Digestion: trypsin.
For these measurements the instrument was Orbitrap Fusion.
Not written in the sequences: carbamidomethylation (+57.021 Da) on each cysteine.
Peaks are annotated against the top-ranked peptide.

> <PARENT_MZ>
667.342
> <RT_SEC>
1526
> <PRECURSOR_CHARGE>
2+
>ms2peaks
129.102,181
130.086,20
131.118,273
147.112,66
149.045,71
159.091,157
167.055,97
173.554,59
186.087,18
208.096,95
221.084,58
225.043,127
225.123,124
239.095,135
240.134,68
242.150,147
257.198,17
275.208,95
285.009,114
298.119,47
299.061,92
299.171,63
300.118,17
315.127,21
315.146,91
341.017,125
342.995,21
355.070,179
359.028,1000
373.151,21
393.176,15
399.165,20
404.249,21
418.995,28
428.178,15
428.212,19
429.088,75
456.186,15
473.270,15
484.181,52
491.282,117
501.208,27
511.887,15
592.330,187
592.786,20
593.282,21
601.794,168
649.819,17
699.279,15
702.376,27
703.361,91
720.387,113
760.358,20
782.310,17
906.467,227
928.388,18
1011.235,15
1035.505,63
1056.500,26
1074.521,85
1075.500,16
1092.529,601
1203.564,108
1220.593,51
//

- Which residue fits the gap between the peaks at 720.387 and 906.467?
  Between the peaks lies a gap of 186.080, matching tryptophan (W), for which the residue mass is 186.079.

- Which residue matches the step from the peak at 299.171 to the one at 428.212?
  The separation is 129.041, consistent with glutamate (E) at residue mass 129.043.

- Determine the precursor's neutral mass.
  1332.669 Da, obtained as 2 × (m/z − 1.00728).

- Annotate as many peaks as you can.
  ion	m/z
y1-H2O	129.102
y1-NH3	130.086
y1	147.112
immonium W	159.091
QG internal	186.087
b2-NH3	225.123
b2	242.150
y2-H2O	257.198
y2	275.208
b3	299.171
QGE internal	315.127
WQ internal	315.146
GEW internal	373.151
y3	404.249
b4	428.212
y4-H2O	473.270
y4	491.282
QGEW internal	501.208
y5	592.330
y10-H2O++	601.794
y6-H2O	702.376
y6-NH3	703.361
y6	720.387
y7	906.467
y8	1035.505
y9-H2O	1074.521
y9-NH3	1075.500
y9	1092.529
y10-NH3	1203.564
y10	1220.593

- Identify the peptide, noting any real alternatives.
  IQGEWQTSEKK (confidence 99%)